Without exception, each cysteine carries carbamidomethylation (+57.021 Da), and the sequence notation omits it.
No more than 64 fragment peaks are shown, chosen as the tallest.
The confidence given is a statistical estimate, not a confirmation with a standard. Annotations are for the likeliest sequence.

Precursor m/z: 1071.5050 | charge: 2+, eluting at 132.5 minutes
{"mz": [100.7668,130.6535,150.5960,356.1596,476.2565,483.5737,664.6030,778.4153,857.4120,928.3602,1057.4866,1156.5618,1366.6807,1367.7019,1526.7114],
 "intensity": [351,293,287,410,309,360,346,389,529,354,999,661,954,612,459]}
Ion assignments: y8 857.4120; y10 1057.4866; y13 1366.6807; y14 1526.7114; b12 1156.5618; b5-18 356.1596
First choice: GSGTANQCPIVAEGSGQFSFK
Reliability: 0.90
Modified residues: only the fixed ones | Share of listed intensity explained: 55% | From protein: 33 kDa subunit of oxygen evolving system of photosystem II (LOC112277985, A9TSK0) | Species: Physcomitrium patens | Precursor neutral mass: 2140.995 Da | Residues the ladder does not order: G1-Q7, P9-V11, G14-K21

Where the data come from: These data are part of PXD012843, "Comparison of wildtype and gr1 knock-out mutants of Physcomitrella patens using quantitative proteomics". Origin (species): Physcomitrium patens. Experimental condition: material: protonema; treatment: high light; time: 1 h; mixed genotypes: wild type background (plastid roGFP2 sensor line) and gr1 knockout. The sample was digested using trypsin. Data were collected with HCD fragmentation on Q Exactive.